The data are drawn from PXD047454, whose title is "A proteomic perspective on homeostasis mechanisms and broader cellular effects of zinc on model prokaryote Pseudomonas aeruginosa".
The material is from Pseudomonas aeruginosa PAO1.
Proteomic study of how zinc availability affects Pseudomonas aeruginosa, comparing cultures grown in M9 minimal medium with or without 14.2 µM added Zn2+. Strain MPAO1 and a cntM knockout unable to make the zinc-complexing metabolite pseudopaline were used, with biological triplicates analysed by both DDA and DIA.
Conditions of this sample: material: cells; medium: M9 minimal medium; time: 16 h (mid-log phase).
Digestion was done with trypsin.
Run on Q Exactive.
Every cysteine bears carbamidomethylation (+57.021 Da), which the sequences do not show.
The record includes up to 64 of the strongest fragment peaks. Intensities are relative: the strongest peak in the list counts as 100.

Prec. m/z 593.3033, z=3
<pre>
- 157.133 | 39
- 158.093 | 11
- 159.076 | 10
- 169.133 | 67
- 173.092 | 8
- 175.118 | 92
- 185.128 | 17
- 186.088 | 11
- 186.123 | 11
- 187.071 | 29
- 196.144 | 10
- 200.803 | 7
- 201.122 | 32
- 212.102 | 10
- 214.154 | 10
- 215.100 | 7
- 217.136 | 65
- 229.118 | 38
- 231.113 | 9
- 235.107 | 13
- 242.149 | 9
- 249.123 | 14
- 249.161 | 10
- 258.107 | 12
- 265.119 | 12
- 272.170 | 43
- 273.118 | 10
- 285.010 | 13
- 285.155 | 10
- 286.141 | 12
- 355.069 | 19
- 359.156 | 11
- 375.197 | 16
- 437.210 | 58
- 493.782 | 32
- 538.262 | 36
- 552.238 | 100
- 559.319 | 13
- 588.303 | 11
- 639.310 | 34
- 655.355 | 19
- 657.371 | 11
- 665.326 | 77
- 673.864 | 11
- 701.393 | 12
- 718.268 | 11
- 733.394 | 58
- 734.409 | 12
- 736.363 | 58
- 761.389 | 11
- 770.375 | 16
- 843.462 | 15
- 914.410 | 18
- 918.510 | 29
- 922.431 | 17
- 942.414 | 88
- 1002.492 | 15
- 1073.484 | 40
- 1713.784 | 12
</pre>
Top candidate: VEKLDVATGEAIDFDR [strong]
Modifications: none; Calculated mass: 1776.8894 Da; Precursor mass error: -0.7 ppm; Cleavages seen: 7 of 15; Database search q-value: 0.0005; Protein's organism: Pseudomonas aeruginosa; Measured neutral mass: 1776.888 Da
Fragment annotation:
m/z 158.093: y1-17
m/z 175.118: y1
m/z 201.122: a2
m/z 229.118: b2
m/z 258.107: int. GEA
m/z 273.118: y2-17
m/z 286.141: int. DVA
m/z 359.156: int. ATGE
m/z 437.210: y3
m/z 552.238: y4
m/z 665.326: y5
m/z 736.363: y6
m/z 922.431: y8